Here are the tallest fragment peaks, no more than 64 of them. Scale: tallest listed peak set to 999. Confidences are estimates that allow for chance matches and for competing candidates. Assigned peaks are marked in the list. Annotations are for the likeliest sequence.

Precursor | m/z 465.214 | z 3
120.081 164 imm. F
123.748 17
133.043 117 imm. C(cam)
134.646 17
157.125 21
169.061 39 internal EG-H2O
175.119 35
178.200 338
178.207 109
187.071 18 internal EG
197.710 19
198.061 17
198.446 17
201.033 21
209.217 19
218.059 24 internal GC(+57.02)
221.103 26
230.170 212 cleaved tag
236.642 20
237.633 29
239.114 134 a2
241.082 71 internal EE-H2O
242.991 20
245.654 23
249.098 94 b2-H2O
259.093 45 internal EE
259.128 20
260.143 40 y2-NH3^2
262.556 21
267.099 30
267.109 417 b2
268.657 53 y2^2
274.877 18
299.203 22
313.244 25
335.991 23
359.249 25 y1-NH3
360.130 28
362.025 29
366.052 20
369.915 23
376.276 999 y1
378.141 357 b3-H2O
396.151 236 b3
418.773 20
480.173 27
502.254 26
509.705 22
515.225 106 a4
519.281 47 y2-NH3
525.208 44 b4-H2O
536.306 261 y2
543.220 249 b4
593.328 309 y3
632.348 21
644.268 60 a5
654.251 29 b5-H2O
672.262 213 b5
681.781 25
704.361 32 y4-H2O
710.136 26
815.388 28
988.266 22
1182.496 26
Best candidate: HEEFEEGC(+57.02)K(+229.16) - 99%
Modified residues: carbamidomethylation on C8 and a TMT 6/10/11-plex tag on K9
Formula: C56[13C]4H89N14[15N]O21S
Theoretical neutral mass: 1392.6183 Da
Matched intensity: 78%
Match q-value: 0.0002
Source protein: Glyoxalase domain-containing protein 4 (Glod4, Q9CPV4)
Location: 34-42
Measured neutral mass: 1392.620 Da
Stretches of unproven order: H1-E2

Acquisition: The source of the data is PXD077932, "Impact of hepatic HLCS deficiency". The analysed material came from Mus musculus. Experimental condition: run type: fraction series; material: liver; genotype: Hlcs floxed; time: 24 h fasted; tmt mix: eGFP-injected control and iCre-injected Hlcs liver knockout; fraction: 11. Protease for the digest: trypsin. For these measurements the instrument was Orbitrap Fusion Lumos and fragmentation was done by HCD.